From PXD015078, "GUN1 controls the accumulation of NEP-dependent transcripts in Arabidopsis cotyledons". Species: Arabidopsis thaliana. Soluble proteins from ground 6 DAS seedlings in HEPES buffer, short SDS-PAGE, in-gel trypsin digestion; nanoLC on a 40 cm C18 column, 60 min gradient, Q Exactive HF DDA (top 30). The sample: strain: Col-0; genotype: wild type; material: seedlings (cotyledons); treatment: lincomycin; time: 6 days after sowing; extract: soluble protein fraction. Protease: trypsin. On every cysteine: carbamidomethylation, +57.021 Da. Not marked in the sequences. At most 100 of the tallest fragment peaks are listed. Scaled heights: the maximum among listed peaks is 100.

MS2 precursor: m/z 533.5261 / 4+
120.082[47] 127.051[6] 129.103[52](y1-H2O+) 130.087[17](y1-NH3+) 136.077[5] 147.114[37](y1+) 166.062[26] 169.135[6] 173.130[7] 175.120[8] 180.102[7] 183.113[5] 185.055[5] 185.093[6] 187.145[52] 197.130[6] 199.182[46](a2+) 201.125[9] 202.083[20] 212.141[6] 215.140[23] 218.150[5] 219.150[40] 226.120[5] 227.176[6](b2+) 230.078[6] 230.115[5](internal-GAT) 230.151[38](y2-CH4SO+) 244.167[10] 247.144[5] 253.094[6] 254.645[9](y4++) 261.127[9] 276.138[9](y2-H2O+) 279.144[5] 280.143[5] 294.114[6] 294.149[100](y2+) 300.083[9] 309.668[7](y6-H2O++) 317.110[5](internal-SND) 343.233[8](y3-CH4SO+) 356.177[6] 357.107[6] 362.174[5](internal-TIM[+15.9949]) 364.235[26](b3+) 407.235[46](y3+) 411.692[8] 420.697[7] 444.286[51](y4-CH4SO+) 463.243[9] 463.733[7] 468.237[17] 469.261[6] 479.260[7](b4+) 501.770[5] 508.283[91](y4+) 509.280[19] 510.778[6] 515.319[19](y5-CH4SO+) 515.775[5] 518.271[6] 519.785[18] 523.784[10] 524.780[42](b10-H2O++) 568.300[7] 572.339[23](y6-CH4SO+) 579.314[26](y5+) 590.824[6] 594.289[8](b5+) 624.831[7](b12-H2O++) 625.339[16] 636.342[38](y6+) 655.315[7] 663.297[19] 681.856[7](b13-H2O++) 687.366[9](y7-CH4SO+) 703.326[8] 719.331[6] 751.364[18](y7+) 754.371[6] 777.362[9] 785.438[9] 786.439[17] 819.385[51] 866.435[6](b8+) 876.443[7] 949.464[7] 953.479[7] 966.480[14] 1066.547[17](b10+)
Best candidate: LIHDDKGSVTISNDGATIM[+15.9949]K
Estimated confidence: 99%
Error: +5.9 ppm
Explained intensity: 53%
Bonds covered: 13 of 19
Taxon: Arabidopsis thaliana
Measured neutral mass: 2130.075 Da